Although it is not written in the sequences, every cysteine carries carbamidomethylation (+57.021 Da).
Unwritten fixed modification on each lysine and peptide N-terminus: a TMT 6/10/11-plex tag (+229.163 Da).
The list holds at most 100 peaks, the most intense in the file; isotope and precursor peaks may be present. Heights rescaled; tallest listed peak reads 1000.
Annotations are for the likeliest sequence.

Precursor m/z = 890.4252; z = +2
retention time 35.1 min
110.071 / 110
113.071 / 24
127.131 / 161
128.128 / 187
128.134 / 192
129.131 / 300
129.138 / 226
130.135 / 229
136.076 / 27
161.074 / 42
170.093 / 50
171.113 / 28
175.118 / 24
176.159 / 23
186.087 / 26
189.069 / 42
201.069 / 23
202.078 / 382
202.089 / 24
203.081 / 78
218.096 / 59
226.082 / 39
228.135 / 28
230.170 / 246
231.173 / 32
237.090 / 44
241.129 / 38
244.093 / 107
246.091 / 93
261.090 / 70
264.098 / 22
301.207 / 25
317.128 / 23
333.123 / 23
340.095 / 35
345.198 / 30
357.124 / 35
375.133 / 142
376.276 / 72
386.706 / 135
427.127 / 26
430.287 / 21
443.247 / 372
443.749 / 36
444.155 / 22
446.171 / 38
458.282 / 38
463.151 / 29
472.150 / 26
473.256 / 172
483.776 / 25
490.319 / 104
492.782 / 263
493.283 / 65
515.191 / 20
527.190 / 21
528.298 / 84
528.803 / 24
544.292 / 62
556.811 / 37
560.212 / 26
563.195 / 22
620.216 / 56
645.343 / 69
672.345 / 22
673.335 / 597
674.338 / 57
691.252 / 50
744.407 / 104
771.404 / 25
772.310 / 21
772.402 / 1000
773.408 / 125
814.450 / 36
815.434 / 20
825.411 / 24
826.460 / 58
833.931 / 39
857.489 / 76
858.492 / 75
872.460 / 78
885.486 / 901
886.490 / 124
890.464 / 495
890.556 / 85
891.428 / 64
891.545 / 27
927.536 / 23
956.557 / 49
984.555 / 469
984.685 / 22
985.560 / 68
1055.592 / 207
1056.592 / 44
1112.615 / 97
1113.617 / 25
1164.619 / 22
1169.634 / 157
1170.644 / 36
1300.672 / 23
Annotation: y2 (237.090), b1 (301.207), b3 (473.256), b4 (544.292), b5 (673.335), b6 (772.402), b7 (885.486), b8 (984.555), b9 (1055.592), b10 (1112.615), b11 (1169.634), b12 (1300.672), y3-H2O (333.123), y4-NH3 (463.151), a5 (645.343), a6 (744.407), a7 (857.489), a8 (956.557), int. GM-CO (161.074), int. VA (171.113), int. AGG (186.087), int. GM (189.069), int. NM-CO (218.096), int. EN-H2O (226.082), int. VAG (228.135), int. EN (244.093), int. NM (246.091), int. ME (261.090), int. AGGM (317.128), int. MEN-H2O (357.124), int. MEN (375.133), whole tag (230.170), reporter ion (127.131), reporter ion (128.128), reporter ion (128.134), reporter ion (129.131), reporter ion (129.138), reporter ion (130.135), whole tag iso1 (231.173), b5 iso1 (674.338), b6 iso1 (773.408), a7 iso1 (858.492), b7 iso1 (886.490), b8 iso1 (985.560), b9 iso1 (1056.592), b10 iso1 (1113.617), b11 iso1 (1170.644)
Peptide call: AGDAEVIVAGGMENMS (0.99)
Mass error: -1.3 ppm
Bonds covered: 12 of 15
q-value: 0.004
Peptide ends: one end was not made by the enzyme
Residues whose order the peaks leave open: G2-D3, E13-N14, M15-S16

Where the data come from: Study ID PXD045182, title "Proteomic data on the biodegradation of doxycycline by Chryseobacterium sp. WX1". Material from Chryseobacterium sp. P567 was analysed. The sample: strain: WX1; material: cells; time: 24 h; medium: doxycycline degradation medium. The digestion used trypsin. MS/MS on Orbitrap Exploris 480, fragmentation by HCD.